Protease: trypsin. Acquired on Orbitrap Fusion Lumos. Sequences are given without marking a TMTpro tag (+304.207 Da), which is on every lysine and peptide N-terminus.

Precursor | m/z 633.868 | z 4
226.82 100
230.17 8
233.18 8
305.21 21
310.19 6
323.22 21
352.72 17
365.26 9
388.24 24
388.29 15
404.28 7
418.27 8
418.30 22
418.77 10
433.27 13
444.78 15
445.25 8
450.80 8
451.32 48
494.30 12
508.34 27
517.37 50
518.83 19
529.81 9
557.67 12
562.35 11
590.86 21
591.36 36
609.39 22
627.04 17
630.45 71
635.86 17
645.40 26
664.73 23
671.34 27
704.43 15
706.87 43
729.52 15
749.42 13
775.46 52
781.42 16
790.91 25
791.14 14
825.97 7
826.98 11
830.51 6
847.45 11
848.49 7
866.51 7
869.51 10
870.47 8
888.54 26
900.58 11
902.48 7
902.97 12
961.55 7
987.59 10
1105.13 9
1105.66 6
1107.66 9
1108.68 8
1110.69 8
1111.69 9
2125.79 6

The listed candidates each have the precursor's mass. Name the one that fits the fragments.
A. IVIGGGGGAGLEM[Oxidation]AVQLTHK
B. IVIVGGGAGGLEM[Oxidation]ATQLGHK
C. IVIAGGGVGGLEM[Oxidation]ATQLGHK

B - IVIVGGGAGGLEM[Oxidation]ATQLGHK.

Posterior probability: 0.99
What each peak is:
451.32 → y1
645.40 → y3
987.59 → y6
494.30 → y6^2
529.81 → y7^2
781.42 → y12^2
902.48 → y16^2
418.30 → b1
517.37 → b2
630.45 → b3
729.52 → b4
900.58 → b7
869.51 → y5-NH3
749.42 → y12-CH4SO^2
870.47 → y16-CH4SO^2
305.21 → whole tag
902.97 → y16^2 M+1